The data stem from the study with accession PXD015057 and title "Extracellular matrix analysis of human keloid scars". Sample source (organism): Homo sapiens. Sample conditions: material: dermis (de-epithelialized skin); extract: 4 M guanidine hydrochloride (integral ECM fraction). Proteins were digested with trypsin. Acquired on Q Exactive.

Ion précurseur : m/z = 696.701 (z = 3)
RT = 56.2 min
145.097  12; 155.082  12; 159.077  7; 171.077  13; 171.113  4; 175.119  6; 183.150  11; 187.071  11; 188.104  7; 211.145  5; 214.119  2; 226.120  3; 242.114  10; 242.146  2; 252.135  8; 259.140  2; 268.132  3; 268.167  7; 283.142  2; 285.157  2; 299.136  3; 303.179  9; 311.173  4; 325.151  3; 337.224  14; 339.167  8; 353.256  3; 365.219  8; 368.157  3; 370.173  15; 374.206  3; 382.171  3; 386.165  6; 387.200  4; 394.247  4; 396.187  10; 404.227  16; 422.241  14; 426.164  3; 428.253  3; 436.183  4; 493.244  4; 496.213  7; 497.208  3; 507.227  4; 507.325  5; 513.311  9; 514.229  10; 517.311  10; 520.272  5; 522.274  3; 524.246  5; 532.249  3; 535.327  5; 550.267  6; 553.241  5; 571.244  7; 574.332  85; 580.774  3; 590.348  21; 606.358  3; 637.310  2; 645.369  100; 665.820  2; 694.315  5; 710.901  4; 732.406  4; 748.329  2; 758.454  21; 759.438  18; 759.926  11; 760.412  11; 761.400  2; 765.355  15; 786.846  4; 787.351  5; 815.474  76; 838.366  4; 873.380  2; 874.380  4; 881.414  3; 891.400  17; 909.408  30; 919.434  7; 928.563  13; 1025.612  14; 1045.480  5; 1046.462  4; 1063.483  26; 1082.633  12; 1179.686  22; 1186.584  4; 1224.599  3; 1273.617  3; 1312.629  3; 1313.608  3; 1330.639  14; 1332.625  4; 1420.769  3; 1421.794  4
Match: GSP(ox)GAQGPP(ox)GAPGPLGIAGITGAR, probability 40%
Fragment matches: y7 (645.37); y6 (574.33); y9 (815.47); b11 (909.41); b13 (1063.48); y13 (1179.69); y13^2 (590.35); y8 (758.45); b11-H2O (891.40); y4 (404.23); internal P(ox)GAQ (370.17); internal PGPLG (422.24); b16 (1330.64); y11 (1025.61); y10 (928.56); internal P(ox)G (171.08); y12 (1082.63); internal GP (155.08); internal PL-CO (183.15); y5 (517.31); internal QGPP(ox) (396.19); internal P(ox)GA (242.11); b6 (514.23); y3 (303.18); y11^2 (513.31); internal PGPL (365.22); internal PGP (252.14); internal PP(ox)GA (339.17); internal TG (159.08); internal GPL (268.17); b6-H2O (496.21); b7 (571.24); y1 (175.12); b5 (386.17); internal P(ox)GAQGP (524.25); b13-H2O (1045.48); internal PGPLGI (535.33); b7-H2O (553.24); internal PL (211.15); y4-NH3 (387.20); b10 (838.37); internal LG (171.11); b13-NH3 (1046.46); internal PP(ox)GAPG (493.24); y16^2 (710.90); internal GPP(ox)G (325.15); b5-H2O (368.16); a11 (881.41); b15 (1273.62); internal GAP (226.12); b16-H2O (1312.63); b16-NH3 (1313.61); internal GPP(ox) (268.13); internal QGP (283.14)